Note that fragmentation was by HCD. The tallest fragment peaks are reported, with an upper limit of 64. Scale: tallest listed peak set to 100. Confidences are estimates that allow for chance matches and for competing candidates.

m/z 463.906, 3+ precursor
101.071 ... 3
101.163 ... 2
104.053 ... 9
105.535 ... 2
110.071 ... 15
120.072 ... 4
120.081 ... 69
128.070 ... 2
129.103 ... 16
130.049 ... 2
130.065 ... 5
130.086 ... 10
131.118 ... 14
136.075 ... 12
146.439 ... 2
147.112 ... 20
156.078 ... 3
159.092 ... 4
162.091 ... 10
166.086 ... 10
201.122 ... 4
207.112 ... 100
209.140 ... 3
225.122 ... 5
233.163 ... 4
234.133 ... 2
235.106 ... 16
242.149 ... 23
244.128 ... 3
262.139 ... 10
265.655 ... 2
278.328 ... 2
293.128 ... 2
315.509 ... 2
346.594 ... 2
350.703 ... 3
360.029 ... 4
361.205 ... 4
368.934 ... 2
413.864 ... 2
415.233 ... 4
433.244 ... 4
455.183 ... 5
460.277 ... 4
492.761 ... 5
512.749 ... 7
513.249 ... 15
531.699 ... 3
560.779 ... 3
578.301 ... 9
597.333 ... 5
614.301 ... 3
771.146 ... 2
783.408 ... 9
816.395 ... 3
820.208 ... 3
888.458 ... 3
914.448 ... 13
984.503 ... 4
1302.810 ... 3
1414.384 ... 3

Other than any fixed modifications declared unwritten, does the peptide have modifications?
No modifications to list.

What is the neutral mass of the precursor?
Applying (m/z − 1.00728) × 3 yields 1388.696 Da.

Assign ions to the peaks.
147.112 = y1 | 262.139 = y2 | 361.205 = y3 | 460.277 = y4 | 597.333 = y5 | 783.408 = y6 | 914.448 = y7 | 578.301 = y9(2+) | 235.106 = b2 | 129.103 = y1-18 | 130.086 = y1-17 | 244.128 = y2-18 | 512.749 = y8-18(2+) | 513.249 = y8-17(2+) | 207.112 = a2 | 242.149 = int. LQ | 455.183 = int. MWH | 101.071 = Q immonium | 104.053 = M immonium | 110.071 = H immonium | 120.081 = F immonium | 159.092 = W immonium

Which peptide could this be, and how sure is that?
SFLQMWHVVDK, 99%

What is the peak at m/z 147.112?
m/z 147.112 corresponds to y1, i.e. the last residue (K), charge 1+.